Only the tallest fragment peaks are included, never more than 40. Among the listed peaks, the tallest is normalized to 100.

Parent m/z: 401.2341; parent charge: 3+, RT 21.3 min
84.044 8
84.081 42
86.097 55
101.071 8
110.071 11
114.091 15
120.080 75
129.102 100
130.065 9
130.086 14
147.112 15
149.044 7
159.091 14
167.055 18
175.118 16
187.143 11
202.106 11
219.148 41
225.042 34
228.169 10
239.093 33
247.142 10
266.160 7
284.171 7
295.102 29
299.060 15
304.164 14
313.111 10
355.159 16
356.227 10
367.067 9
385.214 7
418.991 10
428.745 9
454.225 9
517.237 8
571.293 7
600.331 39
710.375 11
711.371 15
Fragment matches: y1 at 147.112; y5 at 600.331; y7++ at 428.745; b2 at 247.142; y1-H2O at 129.102; y1-NH3 at 130.086; y2-H2O at 228.169; y3-H2O at 356.227; y6-H2O at 710.375; y6-NH3 at 711.371; a2 at 219.148; int(QPE) at 355.159; Imm-E-H2O at 84.044; Imm-K-NH3 at 84.081; Imm-Q at 101.071; Imm-F at 120.080
Candidate sequences:
  VFVKQPEQVK - 0.90
Modified residues: none
Theoretical neutral mass: 1200.6867 Da
Precursor error: -5.1 ppm
Matched intensity: 54%
Bonds covered: 4 of 9
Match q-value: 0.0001
Protein: NADH-quinone oxidoreductase subunit B (nuoB, A0A0K2G6K9)
Residues: 161-170
Protein's organism: Nitrospira moscoviensis
Observed mass: 1200.680 Da

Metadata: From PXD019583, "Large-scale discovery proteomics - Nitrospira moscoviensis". The sample was taken from Nitrospira moscoviensis. Sample details: run type: fraction series; strain: M-1; genome: NZ_CP011801.1; material: cells; medium: NOB mineral salts medium with nitrite; setting: membrane bioreactor, steady state; extract: soluble protein fraction, high pH reversed-phase fractionated; fraction: high pH fraction 4. Digestion protease: trypsin. Note that the instrument was Q Exactive.